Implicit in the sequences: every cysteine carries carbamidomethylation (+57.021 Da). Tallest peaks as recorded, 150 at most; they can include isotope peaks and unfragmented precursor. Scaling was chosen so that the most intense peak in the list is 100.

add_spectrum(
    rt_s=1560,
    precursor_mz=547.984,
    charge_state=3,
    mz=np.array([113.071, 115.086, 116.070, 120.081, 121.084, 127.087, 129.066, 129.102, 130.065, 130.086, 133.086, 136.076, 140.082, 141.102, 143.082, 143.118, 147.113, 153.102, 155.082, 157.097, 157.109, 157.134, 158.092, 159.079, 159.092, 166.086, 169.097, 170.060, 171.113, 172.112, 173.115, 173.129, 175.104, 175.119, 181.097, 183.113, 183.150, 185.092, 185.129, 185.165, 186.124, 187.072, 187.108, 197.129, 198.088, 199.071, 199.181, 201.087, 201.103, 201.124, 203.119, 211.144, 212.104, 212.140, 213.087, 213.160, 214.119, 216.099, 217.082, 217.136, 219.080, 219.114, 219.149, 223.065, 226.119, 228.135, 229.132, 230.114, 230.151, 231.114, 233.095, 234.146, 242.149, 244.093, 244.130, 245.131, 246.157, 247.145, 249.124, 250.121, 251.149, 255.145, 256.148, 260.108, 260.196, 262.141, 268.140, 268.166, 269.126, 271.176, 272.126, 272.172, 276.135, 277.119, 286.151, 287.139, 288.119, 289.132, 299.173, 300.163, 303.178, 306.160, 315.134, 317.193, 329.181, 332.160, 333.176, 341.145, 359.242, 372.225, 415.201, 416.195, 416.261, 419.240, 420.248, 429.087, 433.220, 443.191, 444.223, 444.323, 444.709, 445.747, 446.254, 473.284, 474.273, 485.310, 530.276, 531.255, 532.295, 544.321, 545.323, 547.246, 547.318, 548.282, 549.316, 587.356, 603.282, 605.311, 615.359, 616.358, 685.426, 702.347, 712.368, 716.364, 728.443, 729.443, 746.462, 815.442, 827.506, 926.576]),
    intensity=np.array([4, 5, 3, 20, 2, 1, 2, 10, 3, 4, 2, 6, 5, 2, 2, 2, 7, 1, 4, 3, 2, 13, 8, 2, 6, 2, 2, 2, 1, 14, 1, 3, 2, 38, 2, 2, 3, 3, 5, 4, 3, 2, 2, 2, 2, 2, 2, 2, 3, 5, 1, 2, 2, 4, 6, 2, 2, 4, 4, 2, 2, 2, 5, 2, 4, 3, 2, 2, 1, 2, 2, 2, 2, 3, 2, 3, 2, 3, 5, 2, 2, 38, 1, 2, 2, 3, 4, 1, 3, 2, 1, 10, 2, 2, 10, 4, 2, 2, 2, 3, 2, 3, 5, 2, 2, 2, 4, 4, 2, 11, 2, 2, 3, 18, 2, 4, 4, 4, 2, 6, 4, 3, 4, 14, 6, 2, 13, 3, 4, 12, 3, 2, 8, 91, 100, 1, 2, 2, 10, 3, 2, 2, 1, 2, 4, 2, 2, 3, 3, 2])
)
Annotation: y1-H2O at 157.11; a2 at 157.13; y1-NH3 at 158.09; y1 at 175.12; b2 at 185.13; internal AGV at 228.14; y2-NH3 at 229.13; b3 at 242.15; y2 at 246.16; internal GET at 288.12; internal AAGV at 299.17; y3-NH3 at 300.16; y3 at 317.19; y4 at 416.26; y5 at 473.28; y6 at 544.32; y6 isotope at 545.32; b6 at 603.28; y7 at 615.36; y7 isotope at 616.36; b7 at 716.36; y8 at 728.44; y8 isotope at 729.44; b8 at 815.44; y9 at 827.51; y10 at 926.58
Possible identities:
1. AIGETMIVVLAAGVAAR (confident)
Modified residues: none
Molecular formula: C72H128N20O21S
Monoisotopic mass: 1640.9284 Da
Bonds covered: 13 of 16
Neutral mass: 1640.930 Da
Order not shown by the fragments: A1-I2, E4-M6

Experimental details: Protease used: trypsin. Instrument: Q Exactive, HCD.